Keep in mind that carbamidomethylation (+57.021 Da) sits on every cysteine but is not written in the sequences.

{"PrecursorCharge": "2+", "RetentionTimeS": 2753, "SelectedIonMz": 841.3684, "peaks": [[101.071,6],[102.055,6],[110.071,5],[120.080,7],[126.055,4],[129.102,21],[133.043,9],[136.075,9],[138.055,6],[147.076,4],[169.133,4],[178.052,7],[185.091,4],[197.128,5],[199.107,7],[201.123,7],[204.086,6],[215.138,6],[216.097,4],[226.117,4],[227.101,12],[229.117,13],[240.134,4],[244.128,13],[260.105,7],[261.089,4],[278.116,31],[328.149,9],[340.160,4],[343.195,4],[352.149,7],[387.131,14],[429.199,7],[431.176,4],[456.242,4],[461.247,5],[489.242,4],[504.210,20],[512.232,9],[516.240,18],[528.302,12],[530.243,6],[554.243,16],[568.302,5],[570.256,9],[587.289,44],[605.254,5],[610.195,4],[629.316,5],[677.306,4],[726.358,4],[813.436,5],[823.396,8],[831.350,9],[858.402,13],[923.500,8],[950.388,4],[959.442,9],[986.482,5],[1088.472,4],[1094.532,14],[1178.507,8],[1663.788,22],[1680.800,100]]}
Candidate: IDSDYEKPETPECV (almost certain, 99%)
Modified residues: only the fixed ones | Chemical formula: C71H108N16O29S | Calculated monoisotopic mass: 1680.7189 Da | Precursor error: +2.0 ppm | Bonds covered: 8 of 13 | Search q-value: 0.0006
Peaks accounted for: y2 +CV = 278.116 | y4 +PE = 504.210 | y5 +T = 605.254 | y7 +PE = 831.350 | y8 +K = 959.442 | y9 +E = 1088.472 | b2 +ID = 229.117 | b4 +SD = 431.176 | b10 = 1178.507 | y2-18 = 260.105 | a2 = 201.123 | imm E = 102.055 | imm C(cam) = 133.043 | imm Y = 136.075

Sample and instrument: In terms of species, the sample is from Mus musculus. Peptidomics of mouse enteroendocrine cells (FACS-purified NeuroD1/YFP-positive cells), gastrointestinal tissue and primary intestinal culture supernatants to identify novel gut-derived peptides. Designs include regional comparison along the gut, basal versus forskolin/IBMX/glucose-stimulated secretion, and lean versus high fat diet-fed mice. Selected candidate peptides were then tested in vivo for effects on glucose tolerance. Was there a digestion step? No, the peptides were measured without protease treatment. MS used: Q Exactive.